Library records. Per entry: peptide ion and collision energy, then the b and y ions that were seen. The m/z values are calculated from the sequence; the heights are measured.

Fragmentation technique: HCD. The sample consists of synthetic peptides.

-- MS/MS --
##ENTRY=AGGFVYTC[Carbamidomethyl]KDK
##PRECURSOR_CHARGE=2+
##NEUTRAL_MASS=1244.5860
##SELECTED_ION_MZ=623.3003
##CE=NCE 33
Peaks
    Peak: 129.07, Intensity: 96 b2
    Peak: 147.11, Intensity: 253 y1
    Peak: 186.09, Intensity: 173 b3
    Peak: 262.14, Intensity: 48 y2
    Peak: 333.16, Intensity: 318 b4
    Peak: 390.23, Intensity: 103 y3
    Peak: 432.22, Intensity: 107 b5
    Peak: 457.23, Intensity: 91 y7^2
    Peak: 530.76, Intensity: 122 y8^2
    Peak: 550.27, Intensity: 204 y4
    Peak: 559.27, Intensity: 190 y9^2
    Peak: 587.78, Intensity: 165 y10^2
    Peak: 651.31, Intensity: 363 y5
    Peak: 814.38, Intensity: 999 y6
    Peak: 913.44, Intensity: 583 y7
    Peak: 1060.51, Intensity: 39 y8
    Peak: 1117.53, Intensity: 68 y9

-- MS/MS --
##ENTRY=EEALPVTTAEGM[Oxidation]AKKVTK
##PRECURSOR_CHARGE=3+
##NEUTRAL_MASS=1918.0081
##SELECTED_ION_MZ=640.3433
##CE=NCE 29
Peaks
    Peak: 147.11, Intensity: 121 y1
    Peak: 248.16, Intensity: 103 y2
    Peak: 259.09, Intensity: 106 b2
    Peak: 330.13, Intensity: 178 b3
    Peak: 347.23, Intensity: 23 y3
    Peak: 443.21, Intensity: 22 b4
    Peak: 475.32, Intensity: 20 y4
    Peak: 539.80, Intensity: 21 y10^2
    Peak: 590.32, Intensity: 45 y11^2
    Peak: 640.85, Intensity: 552 y12^2
    Peak: 690.38, Intensity: 59 y13^2
    Peak: 738.91, Intensity: 999 y14^2
    Peak: 795.45, Intensity: 65 y15^2
    Peak: 830.97, Intensity: 108 y16^2
    Peak: 878.51, Intensity: 31 y8
    Peak: 886.96, Intensity: 15 b17^2
    Peak: 1007.56, Intensity: 35 y9
    Peak: 1078.59, Intensity: 20 y10
    Peak: 1179.64, Intensity: 19 y11
    Peak: 1280.69, Intensity: 37 y12

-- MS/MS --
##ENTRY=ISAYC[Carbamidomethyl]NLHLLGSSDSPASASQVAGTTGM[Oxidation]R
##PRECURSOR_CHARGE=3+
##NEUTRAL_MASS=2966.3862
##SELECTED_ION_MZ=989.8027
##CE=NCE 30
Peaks
    Peak: 175.12, Intensity: 67 y1
    Peak: 201.12, Intensity: 93 b2
    Peak: 272.16, Intensity: 50 b3
    Peak: 379.18, Intensity: 119 y3
    Peak: 435.22, Intensity: 12 b4
    Peak: 480.22, Intensity: 137 y4
    Peak: 480.22, Intensity: 137 b8^2
    Peak: 536.77, Intensity: 19 b9^2
    Peak: 581.27, Intensity: 108 y5
    Peak: 638.29, Intensity: 649 y6
    Peak: 675.33, Intensity: 195 y14^2
    Peak: 709.33, Intensity: 999 y7
    Peak: 718.84, Intensity: 18 y15^2
    Peak: 766.36, Intensity: 49 b14^2
    Peak: 808.40, Intensity: 503 y8
    Peak: 809.88, Intensity: 76 b15^2
    Peak: 822.38, Intensity: 56 b7
    Peak: 858.41, Intensity: 22 b16^2
    Peak: 863.39, Intensity: 18 y18^2
    Peak: 893.93, Intensity: 75 b17^2
    Peak: 936.46, Intensity: 240 y9
    Peak: 937.44, Intensity: 129 b18^2
    Peak: 1016.48, Intensity: 17 b20^2
    Peak: 1023.49, Intensity: 479 y10
    Peak: 1072.52, Intensity: 358 b9
    Peak: 1073.51, Intensity: 165 y22^2
    Peak: 1094.53, Intensity: 180 y11
    Peak: 1181.56, Intensity: 218 y12
    Peak: 1185.61, Intensity: 302 b10
    Peak: 1242.63, Intensity: 99 b11
    Peak: 1252.59, Intensity: 82 y13
    Peak: 1329.66, Intensity: 58 b12
    Peak: 1349.65, Intensity: 134 y14
    Peak: 1436.68, Intensity: 41 y15
    Peak: 1531.72, Intensity: 102 b14
    Peak: 1618.75, Intensity: 156 b15
    Peak: 1786.84, Intensity: 23 b17